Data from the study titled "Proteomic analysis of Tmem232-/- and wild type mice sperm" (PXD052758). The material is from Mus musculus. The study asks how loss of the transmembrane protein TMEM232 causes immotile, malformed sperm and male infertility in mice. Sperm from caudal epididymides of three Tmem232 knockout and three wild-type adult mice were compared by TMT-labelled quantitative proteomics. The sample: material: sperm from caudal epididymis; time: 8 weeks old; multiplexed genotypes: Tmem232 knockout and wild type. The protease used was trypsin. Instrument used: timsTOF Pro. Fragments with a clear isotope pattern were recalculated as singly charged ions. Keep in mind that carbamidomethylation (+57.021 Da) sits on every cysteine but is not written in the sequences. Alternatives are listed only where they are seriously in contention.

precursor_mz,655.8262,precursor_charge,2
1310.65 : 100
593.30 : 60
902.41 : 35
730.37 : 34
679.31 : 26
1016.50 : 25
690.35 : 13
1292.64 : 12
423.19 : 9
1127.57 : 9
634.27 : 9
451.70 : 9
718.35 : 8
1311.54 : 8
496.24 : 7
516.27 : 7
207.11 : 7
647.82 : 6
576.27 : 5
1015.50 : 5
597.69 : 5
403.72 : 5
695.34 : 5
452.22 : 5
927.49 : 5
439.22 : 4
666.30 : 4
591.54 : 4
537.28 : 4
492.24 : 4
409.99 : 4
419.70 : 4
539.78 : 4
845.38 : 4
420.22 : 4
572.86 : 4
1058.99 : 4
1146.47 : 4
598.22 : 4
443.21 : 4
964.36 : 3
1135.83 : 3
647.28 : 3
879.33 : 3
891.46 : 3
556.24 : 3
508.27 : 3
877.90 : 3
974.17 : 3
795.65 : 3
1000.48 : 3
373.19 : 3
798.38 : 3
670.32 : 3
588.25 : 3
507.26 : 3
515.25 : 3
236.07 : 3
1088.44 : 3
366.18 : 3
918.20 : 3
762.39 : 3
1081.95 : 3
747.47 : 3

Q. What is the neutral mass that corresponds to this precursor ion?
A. 1309.638 Da, the result of (m/z minus 1.00728) times 2.

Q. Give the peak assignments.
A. {"y4": 496.24, "y5": 593.30, "y6": 730.37, "y7": 845.38, "y8": 902.41, "y8^2+": 451.70, "y9": 1015.50, "b7": 718.35, "y5-17": 576.27, "b8-17": 798.38, "b9-17^2+": 443.21, "a7": 690.35, "precursor": 1310.65}

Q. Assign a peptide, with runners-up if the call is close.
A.
* (-17.03)-QAILGDHPSSFR: confident, 99%

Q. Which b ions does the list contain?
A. b7.

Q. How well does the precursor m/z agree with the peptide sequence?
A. We calculate m/z 655.8280, so the error is -2.8 ppm.